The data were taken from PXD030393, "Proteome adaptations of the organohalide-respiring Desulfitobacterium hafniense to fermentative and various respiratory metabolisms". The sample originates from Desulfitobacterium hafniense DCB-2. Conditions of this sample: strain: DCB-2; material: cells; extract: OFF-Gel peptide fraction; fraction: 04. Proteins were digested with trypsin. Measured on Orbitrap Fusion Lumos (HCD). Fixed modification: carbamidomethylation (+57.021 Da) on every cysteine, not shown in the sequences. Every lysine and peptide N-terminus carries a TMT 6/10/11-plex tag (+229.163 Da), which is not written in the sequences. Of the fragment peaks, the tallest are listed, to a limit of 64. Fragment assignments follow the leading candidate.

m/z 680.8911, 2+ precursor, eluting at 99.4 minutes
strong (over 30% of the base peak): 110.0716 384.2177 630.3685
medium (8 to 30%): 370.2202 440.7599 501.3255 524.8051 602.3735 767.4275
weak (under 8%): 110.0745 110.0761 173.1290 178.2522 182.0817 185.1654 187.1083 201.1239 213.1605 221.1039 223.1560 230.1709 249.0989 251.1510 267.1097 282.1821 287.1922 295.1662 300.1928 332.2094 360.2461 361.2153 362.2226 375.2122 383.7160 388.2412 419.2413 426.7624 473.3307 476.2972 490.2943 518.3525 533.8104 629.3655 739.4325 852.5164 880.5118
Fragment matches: 630.37 b4, 384.22 b5(2+), 110.07 H immonium, 767.43 b5, 440.76 b6(2+), 501.33 b3, 524.81 b8-H2O(2+), 602.37 a4, 739.43 a5, 388.24 b2, 173.13 SI-CO internal, 375.21 b5-H2O(2+), 473.33 a3, 880.51 b6, 533.81 b8(2+), 490.29 b7(2+), 267.11 EH internal, 282.18 LVS-H2O internal, 251.15 HL internal, 185.17 LV-CO internal, 230.17 whole tag, 300.19 LVS internal, 249.10 EH-H2O internal, 187.11 VS internal, 223.16 HL-CO internal, 852.52 a6, 182.08 y1, 295.17 y2, 201.12 SI internal, 360.25 a2, 213.16 LV internal, 287.19 b1
Putative peptide: GTLEHLVSIY, secure
Formula: C60[13C]4H102N13[15N]O18 | Monoisotopic mass: 1359.7601 Da | Mass error: +5.5 ppm | Share of listed intensity explained: 92% | Bond coverage: 9 of 9 | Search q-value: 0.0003 | Protein: NUDIX hydrolase (Dhaf_3464, B8FQ21) | Location: 114-123 | Measured neutral mass: 1359.768 Da | Cleavage: one end was not made by the enzyme | Residues the ladder does not order: none